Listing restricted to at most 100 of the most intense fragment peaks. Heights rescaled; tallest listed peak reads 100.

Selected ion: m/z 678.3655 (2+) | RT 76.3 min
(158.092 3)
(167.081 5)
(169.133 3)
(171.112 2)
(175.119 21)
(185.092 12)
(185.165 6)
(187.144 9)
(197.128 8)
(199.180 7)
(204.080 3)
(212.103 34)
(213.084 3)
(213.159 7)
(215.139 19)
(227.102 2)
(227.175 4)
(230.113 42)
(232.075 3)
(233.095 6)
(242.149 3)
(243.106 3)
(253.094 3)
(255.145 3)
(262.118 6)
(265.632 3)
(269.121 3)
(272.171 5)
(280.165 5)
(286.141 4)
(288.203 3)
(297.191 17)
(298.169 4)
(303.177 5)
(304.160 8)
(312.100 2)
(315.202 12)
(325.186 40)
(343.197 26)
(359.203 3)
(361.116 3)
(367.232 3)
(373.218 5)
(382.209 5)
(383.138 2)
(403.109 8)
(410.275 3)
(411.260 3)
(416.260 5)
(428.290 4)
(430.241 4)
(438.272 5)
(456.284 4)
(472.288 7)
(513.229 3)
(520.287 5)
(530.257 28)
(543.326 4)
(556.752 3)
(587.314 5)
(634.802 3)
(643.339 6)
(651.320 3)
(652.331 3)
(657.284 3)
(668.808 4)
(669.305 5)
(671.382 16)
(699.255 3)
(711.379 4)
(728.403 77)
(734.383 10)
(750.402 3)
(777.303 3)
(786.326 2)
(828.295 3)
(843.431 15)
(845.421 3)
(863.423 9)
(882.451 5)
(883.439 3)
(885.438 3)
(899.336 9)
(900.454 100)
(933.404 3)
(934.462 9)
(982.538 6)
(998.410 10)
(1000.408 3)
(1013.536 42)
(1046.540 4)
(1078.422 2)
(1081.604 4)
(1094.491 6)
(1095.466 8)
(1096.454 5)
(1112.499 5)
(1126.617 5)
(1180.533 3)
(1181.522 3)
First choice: GATLIGDGPSALQR
Probability correct: 99%
Modifications: none; Mass error: -3.0 ppm; Share of listed intensity explained: 60%; Cleavages seen: 9 of 13
Peak identities: 175.119 y(1) +R; 303.177 y(2) +Q; 416.260 y(3) +L; 671.382 y(6) +PSA; 728.403 y(7) +G; 843.431 y(8) +D; 900.454 y(9) +G; 1013.536 y(10) +I; 1126.617 y(11) +L; 230.113 b(3) +GAT; 343.197 b(4) +L; 456.284 b(5) +I; 158.092 y(1)-NH3; 711.379 y(7)-NH3; 212.103 b(3)-H2O; 325.186 b(4)-H2O; 438.272 b(5)-H2O; 315.202 a(4); 167.081 int. PS-H2O; 171.112 int. IG; 185.092 int. PS; 187.144 int. TL-CO; 197.128 int. TL-H2O; 199.180 int. LI-CO; 215.139 int. TL; 227.175 int. LI; 242.149 int. LQ; 286.141 int. IGD
Probably mixed in: TDETHDEAVFNQIPEER, charge 3, m/z 677.31; its peaks: 304.160 y(2); 530.257 y(4); 643.339 y(5); 699.255 b(6); 828.295 b(7); 885.438 y(7); 899.336 b(8); 998.410 b(9)

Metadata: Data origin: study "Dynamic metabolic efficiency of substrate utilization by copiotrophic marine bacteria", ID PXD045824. Organisms in this study: Alteromonas macleodii and Ruegeria pomeroyi DSS-3. Experimental condition: strain: DSS-3; material: cells; medium: acetate. Digest: trypsin. Recorded on Orbitrap Fusion.